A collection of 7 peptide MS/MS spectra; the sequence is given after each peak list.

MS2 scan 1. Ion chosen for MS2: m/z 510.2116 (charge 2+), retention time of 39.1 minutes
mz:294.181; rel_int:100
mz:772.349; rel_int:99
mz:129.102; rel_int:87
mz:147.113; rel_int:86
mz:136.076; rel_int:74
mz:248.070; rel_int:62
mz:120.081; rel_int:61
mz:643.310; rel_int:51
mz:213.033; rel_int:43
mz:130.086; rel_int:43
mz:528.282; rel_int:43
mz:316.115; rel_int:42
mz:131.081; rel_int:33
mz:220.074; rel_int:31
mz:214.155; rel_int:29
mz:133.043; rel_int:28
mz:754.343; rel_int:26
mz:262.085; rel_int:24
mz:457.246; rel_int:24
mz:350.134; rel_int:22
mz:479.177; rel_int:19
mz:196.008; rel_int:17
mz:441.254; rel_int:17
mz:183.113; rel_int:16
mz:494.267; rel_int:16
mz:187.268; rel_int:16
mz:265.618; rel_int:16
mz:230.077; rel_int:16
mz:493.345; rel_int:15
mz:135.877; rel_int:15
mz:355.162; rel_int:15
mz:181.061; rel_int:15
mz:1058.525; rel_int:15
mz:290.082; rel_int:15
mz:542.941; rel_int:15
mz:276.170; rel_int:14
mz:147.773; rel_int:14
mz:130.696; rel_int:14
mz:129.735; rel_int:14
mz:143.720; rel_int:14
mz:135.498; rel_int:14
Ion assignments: imm. F (120.081) | y1-H2O+ (129.102) | y1-NH3+ (130.086) | imm. C(cam) (133.043) | imm. Y (136.076) | y1+ (147.113) | a2+ (220.074) | b2+ (248.070) | internal C[+57.0215]E-CO (262.085) | y2-H2O+ (276.170) | internal C[+57.0215]E (290.082) | y2+ (294.181) | internal EDA (316.115) | internal DAY (350.134) | y3+ (457.246) | internal EDAY (479.177) | y4+ (528.282) | y5+ (643.310) | y6-H2O+ (754.343) | y6+ (772.349)
Peptide: SC[+57.0215]EDAYFK
Assignment confidence: 99%
Lower-ranked matches: none close
Precursor error: +2.0 ppm

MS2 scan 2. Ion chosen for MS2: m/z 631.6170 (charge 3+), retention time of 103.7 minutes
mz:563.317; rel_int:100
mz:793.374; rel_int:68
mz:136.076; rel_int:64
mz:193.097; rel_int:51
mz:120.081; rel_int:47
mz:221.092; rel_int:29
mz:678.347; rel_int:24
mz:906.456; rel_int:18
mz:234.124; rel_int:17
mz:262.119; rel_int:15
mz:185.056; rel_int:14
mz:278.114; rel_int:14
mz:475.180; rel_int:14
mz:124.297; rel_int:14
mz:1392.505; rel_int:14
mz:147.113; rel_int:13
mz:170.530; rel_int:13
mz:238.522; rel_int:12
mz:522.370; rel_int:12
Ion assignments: imm. F (120.081) | imm. Y (136.076) | y1+ (147.113) | a2+ (193.097) | b2+ (221.092) | internal NF-CO (234.124) | internal NF (262.119) | internal YN (278.114) | internal DDPF (475.180) | y5+ (563.317) | y6+ (678.347) | y7+ (793.374) | y8+ (906.456)
Peptide: GYNFNFDEIDDPFATK
Assignment confidence: 90%
Lower-ranked matches: none close
Precursor error: +1.4 ppm

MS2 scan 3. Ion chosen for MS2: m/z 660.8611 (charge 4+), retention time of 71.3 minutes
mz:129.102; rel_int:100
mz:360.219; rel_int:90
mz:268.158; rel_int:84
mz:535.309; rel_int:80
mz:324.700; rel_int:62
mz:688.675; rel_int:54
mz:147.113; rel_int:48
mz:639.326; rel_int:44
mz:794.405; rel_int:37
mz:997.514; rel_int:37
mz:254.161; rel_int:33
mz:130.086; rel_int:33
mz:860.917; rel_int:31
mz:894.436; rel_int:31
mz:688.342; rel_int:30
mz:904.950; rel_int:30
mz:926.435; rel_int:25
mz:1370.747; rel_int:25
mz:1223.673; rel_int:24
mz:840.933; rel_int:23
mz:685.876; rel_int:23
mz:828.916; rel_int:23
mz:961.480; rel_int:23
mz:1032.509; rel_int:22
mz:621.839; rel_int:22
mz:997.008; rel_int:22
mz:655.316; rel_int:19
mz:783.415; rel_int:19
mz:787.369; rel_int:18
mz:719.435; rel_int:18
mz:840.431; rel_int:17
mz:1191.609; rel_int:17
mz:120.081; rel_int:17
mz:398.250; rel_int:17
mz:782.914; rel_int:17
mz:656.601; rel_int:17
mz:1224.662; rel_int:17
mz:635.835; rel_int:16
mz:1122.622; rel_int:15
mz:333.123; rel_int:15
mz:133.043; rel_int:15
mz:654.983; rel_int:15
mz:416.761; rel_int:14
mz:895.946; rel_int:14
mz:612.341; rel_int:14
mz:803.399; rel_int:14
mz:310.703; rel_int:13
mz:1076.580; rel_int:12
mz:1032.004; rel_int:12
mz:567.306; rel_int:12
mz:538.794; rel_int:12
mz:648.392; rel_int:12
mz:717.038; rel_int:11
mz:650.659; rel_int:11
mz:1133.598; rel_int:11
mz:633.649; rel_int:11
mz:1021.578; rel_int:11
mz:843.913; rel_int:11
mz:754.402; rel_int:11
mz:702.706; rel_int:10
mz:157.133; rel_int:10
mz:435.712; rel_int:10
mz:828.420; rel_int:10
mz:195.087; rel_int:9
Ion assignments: imm. F (120.081) | y1-H2O+ (129.102) | y1-NH3+ (130.086) | y1+ (147.113) | internal GH (195.087) | b5++ (268.158) | b6++ (324.700) | b7++ (360.219) | b4+ (398.250) | b8++ (416.761) | b5+ (535.309) | b10++ (538.794) | b11++ (567.306) | y11++ (612.341) | b12++ (635.835) | b6+ (648.392) | prec-NH3++++ (656.601) | y12++ (685.876) | y19+++ (702.706) | b7+ (719.435) | y13++ (754.402) | y14++ (782.914) | y14++ M+1 (783.415) | b22+++ (794.405) | y15++ (840.431) | y15++ M+1 (840.933) | y16-H2O++ (895.946) | y16++ (904.950) | y18++ (997.008) | y18++ M+1 (997.514) | y9+ (1021.578) | b10+ (1076.580) | y10+ (1122.622) | b11+ (1133.598) | y11+ (1223.673) | y12+ (1370.747)
Peptide: RALGHLAIEDGHFTTSYLRGANIK
Assignment confidence: 90%
Lower-ranked matches: none close
Precursor error: +8.4 ppm

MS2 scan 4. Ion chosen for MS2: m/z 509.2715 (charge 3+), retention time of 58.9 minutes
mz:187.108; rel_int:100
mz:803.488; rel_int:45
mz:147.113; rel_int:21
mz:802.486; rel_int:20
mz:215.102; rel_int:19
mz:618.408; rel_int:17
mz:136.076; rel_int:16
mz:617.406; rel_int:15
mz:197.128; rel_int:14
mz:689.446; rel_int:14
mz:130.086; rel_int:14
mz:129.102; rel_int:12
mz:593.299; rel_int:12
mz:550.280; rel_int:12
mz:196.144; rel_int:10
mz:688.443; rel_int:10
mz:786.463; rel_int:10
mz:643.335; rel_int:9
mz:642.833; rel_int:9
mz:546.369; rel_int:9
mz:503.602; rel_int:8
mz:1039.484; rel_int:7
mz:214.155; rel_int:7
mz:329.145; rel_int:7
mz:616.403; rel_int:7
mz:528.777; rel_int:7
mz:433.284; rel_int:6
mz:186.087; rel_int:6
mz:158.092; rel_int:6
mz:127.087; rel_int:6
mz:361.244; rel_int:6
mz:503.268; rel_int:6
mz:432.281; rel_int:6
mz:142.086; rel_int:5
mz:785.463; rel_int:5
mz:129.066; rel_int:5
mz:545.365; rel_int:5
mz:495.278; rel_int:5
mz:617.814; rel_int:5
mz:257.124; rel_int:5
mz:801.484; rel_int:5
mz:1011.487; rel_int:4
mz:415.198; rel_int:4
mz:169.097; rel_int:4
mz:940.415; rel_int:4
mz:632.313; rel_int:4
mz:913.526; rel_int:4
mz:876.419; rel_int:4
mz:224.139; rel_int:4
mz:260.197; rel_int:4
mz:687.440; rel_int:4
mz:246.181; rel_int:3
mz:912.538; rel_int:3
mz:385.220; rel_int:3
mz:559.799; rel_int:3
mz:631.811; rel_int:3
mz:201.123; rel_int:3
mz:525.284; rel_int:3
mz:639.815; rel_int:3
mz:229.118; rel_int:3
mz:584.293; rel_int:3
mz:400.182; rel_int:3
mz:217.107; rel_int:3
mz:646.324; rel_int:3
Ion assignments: y1-H2O+ (129.102) | y1-NH3+ (130.086) | imm. Y (136.076) | y1+ (147.113) | a2+ (214.155) | b2-H2O+ (224.139) | y2+ (246.181) | prec-H2O+++ (503.268) | prec-H2O+++ M+1 (503.602) | y8++ (528.777) | b9-H2O++ (550.280) | y9-H2O++ (584.293) | y9++ (593.299) | b10-H2O++ (631.811) | b10-H2O++ M+1 (632.313) | y10++ (642.833) | y10++ M+1 (643.335)
Peptide: QIVEYVRDNYVK
Assignment confidence: 90%
Lower-ranked matches: none close
Precursor error: -0.6 ppm

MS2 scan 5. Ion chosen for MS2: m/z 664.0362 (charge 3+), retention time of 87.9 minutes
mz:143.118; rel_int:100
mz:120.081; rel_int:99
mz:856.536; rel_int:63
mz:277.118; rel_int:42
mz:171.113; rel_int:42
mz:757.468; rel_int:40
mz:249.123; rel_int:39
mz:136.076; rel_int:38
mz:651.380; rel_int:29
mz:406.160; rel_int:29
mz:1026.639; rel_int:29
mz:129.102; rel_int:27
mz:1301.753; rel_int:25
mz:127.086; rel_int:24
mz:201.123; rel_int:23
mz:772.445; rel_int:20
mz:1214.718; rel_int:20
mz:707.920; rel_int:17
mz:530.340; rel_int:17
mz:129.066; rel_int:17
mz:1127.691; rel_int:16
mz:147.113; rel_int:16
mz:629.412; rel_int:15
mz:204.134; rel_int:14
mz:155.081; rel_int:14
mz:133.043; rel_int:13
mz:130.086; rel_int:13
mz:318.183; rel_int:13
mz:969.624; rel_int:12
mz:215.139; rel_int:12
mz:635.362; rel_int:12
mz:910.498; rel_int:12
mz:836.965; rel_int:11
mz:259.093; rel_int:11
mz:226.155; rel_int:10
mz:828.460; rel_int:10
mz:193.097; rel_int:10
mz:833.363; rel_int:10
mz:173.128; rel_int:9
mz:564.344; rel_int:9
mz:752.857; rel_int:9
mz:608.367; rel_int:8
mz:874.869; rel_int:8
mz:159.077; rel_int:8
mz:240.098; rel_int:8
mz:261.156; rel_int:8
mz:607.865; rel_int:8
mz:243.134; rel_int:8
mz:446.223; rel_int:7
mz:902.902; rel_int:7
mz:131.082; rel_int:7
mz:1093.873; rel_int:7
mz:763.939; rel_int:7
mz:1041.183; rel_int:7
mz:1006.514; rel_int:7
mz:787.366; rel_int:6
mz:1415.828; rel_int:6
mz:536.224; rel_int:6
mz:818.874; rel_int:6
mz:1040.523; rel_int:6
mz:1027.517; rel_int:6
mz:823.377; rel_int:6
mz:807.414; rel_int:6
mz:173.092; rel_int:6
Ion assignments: imm. F (120.081) | y1-H2O+ (129.102) | y1-NH3+ (130.086) | y2++ (131.082) | a2+ (143.118) | y1+ (147.113) | internal TG (159.077) | b2+ (171.113) | internal LS-CO (173.128) | internal LS (201.123) | internal EL-CO (215.139) | internal EL (243.134) | internal FE-CO (249.123) | internal EE (259.093) | y2+ (261.156) | internal FE (277.118) | b3+ (318.183) | internal FEE (406.160) | y4+ (530.340) | y10++ (564.344) | y11++ (607.865) | y11++ M+1 (608.367) | y5+ (629.412) | y12++ (651.380) | y13++ (707.920) | y6+ (757.468) | y14++ (772.445) | y15++ (836.965) | y7+ (856.536) | y16++ (910.498) | y8+ (969.624) | y9+ (1026.639) | y10+ (1127.691) | y11+ (1214.718) | y12+ (1301.753)
Peptide: AVFEELSSTGIVQVRINK
Assignment confidence: 99%
Lower-ranked matches: none close
Precursor error: -1.4 ppm

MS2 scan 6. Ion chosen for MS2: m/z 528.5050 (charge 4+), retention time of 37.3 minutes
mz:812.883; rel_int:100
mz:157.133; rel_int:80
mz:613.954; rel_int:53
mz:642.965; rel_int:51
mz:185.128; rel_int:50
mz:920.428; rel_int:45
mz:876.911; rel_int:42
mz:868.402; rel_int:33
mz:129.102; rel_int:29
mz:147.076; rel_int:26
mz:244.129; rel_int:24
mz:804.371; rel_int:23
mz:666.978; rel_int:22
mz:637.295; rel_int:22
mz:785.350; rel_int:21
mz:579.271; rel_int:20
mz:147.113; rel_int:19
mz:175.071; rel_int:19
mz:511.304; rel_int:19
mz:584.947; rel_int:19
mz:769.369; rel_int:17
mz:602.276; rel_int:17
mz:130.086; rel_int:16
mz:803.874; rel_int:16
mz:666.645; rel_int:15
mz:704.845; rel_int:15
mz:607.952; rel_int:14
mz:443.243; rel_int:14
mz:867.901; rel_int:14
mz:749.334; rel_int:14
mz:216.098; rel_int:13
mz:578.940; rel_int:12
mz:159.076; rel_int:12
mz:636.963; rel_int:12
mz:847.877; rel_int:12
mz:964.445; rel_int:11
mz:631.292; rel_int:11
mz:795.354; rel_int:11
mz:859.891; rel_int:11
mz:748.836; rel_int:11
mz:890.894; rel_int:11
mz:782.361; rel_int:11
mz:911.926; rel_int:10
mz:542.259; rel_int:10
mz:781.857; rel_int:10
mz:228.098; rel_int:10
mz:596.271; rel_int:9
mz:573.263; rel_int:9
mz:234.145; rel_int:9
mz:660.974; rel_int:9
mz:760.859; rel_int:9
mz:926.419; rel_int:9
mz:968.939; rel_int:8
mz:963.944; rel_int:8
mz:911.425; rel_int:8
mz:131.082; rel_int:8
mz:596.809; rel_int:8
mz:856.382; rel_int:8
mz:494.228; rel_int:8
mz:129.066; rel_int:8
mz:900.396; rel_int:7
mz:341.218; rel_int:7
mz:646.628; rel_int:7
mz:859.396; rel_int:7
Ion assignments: y1-H2O+ (129.102) | y1-NH3+ (130.086) | internal AS-CO (131.082) | internal SS-CO (147.076) | y1+ (147.113) | a2+ (157.133) | internal AS (159.076) | internal SS (175.071) | b2+ (185.128) | internal SQ (216.098) | y2+ (234.145) | y4+ (494.228) | y14+++ (542.259) | y15+++ (584.947) | y10++ (596.809) | y16+++ (613.954) | y17+++ (642.965) | y18+++ (666.645) | y18+++ M+1 (666.978) | y12++ (704.845) | y13-NH3++ (760.859) | y13++ (769.369) | y14-H2O++ (803.874) | y14-NH3++ (804.371) | y14++ (812.883) | y15-H2O++ (867.901) | y15-NH3++ (868.402) | y15++ (876.911) | y16-H2O++ (911.425) | y16-H2O++ M+1 (911.926) | y16++ (920.428) | y17++ (963.944) | y17++ M+1 (964.445)
Peptide: LASSQSESERASIRDEMSK
Assignment confidence: 99%
Lower-ranked matches: none close
Precursor error: -2.4 ppm

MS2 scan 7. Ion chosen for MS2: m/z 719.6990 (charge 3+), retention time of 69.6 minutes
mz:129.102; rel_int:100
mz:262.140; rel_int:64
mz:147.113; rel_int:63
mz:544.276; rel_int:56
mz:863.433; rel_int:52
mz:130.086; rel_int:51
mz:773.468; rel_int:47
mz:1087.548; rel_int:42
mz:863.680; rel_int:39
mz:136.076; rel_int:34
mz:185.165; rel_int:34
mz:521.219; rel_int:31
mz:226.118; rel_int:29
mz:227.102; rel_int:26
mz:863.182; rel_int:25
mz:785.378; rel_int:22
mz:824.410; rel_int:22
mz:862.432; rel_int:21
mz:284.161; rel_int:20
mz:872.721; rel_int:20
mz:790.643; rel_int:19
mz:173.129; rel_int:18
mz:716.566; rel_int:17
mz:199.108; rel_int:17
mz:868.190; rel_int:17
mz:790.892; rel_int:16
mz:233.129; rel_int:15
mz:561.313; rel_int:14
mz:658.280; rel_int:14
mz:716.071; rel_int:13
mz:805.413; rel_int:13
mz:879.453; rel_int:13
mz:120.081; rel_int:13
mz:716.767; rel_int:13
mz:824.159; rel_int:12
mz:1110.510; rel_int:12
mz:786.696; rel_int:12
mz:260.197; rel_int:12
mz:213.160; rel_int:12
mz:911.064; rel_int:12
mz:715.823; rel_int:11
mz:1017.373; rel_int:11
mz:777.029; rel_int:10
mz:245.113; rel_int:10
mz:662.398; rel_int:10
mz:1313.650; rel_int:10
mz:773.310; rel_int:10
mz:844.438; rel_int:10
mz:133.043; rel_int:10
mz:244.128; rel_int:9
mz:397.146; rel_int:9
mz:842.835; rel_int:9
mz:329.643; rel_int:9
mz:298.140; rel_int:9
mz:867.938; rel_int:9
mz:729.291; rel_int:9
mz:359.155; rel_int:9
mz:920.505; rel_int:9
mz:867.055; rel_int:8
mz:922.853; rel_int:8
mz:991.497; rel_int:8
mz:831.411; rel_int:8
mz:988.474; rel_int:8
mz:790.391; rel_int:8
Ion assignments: y1-H2O+ (129.102) | y1-NH3+ (130.086) | imm. C(cam) (133.043) | y1+ (147.113) | a2+ (173.129) | y2+ (260.197) | b3-H2O+ (284.161) | internal APE (298.140) | internal TEQ (359.155) | y9++ (544.276) | internal PQDEC[+57.0215]V (729.291) | b8+ (844.438) | y7+ (862.432) | y9+ (1087.548) | y11+ (1313.650)
Peptide: LSTITEQAPEPQDEC[+57.0215]VVIK
Assignment confidence: 90%
Lower-ranked matches: none close
Precursor error: +3.7 ppm

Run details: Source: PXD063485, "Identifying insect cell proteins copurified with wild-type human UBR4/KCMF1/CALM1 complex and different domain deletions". Species of origin: Trichoplusia ni. Recorded for this sample: strain: High Five cells; material: purified recombinant human UBR4/KCMF1/CALM1 complex with copurified insect proteins; extract: HisTrap affinity and size-exclusion purification. The protease here was trypsin. Spectra from Orbitrap Exploris 480, fragmentation method HCD.